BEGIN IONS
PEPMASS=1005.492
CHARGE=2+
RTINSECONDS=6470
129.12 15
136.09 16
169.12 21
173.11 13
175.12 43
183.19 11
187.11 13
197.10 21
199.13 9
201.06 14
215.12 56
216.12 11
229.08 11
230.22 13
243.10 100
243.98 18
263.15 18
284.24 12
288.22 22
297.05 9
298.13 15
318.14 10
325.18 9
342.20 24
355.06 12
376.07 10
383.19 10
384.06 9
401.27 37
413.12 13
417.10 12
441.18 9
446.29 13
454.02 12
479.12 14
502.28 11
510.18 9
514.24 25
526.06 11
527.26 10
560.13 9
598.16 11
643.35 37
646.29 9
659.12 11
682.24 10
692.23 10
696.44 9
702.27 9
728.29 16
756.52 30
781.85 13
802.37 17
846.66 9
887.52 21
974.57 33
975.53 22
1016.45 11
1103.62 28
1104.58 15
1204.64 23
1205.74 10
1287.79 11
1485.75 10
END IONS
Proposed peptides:
1) LEVSDDM[Oxidation]TESMLELLLR [confident]
Mods: oxidation on M7
Calculated mass: 2008.9697 Da
Backbone bonds with an ion: 12 of 16
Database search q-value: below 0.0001
Protein: Polyphosphate kinase (ppk, A0QUZ3)
What each peak is: 175.12 -> y1; 215.12 -> a2; 243.10 -> b2; 288.22 -> y2; 342.20 -> b3; 383.19 -> y3-18; 401.27 -> y3; 514.24 -> y4; 643.35 -> y5; 756.52 -> y6; 887.52 -> y7; 974.57 -> y8; 975.53 -> y8 M+1; 1103.62 -> y9; 1104.58 -> y9 M+1; 1204.64 -> y10; 1205.74 -> y10 M+1

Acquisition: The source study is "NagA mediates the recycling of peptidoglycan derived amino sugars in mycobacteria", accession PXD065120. Sample species: Mycolicibacterium smegmatis. Peptides were produced with trypsin as the protease. Instrument for these spectra: Orbitrap Fusion. MS2 resolution: low (0.5 m/z tolerance).